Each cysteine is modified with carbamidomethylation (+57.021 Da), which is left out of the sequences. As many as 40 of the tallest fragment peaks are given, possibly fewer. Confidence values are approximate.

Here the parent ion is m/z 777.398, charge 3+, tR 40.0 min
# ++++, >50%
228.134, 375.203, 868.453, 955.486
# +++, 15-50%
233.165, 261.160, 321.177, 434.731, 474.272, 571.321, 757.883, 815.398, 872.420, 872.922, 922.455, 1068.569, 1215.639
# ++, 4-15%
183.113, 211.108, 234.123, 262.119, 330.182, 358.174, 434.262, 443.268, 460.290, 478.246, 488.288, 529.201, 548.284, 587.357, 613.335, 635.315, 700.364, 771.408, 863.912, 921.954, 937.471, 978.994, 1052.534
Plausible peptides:
#1 INFLVNN[+0.9840]GGGQFLSPAEHISSK [98%]
PTMs: deamidation on N7
Intensity explained: 92%
Backbone bonds with an ion: 15 of 21
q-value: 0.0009
Organism: Homo sapiens
Precursor neutral mass: 2329.172 Da
Stretches of unproven order: I1-N2, G8-Q11, S20-K22
Ion assignments: 321.18 -> y3, 434.26 -> y4, 571.32 -> y5, 700.36 -> y6, 771.41 -> y7, 868.45 -> y8, 434.73 -> y8(2+), 955.49 -> y9, 478.25 -> y9(2+), 1068.57 -> y10, 1215.64 -> y11, 757.88 -> y15(2+), 815.40 -> y16(2+), 872.42 -> y17(2+), 921.95 -> y18(2+), 228.13 -> b2, 375.20 -> b3, 488.29 -> b4, 587.36 -> b5, 937.47 -> y9-18, 863.91 -> y17-17(2+), 211.11 -> b2-17, 358.17 -> b3-17, 460.29 -> a4, 233.17 -> FL-28 internal, 234.12 -> NF-28 internal, 261.16 -> FL internal, 262.12 -> NF internal, 474.27 -> NFLV internal, 548.28 -> PAEHI internal, 635.32 -> PAEHIS internal, 872.92 -> y17(2+) 13C, 922.46 -> y18(2+) 13C

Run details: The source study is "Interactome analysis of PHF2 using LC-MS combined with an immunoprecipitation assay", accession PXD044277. The analysed material came from Homo sapiens. The study seeks proteins that interact with the histone demethylase PHF2 in liver cancer cells. HepG2 cells expressing Flag/SBP-tagged PHF2 were lysed, and PHF2 complexes were pulled down with either anti-Flag or streptavidin affinity beads, then identified by LC-MS/MS. Conditions of this sample: strain: HepG2; material: cells; genotype: overexpression of Flag/SBP-tagged PHF2; extract: anti-Flag affinity pull-down; treatment: bait: Flag/SBP-PHF2. Cleavage enzyme: trypsin. Run on Q Exactive, fragmented with HCD.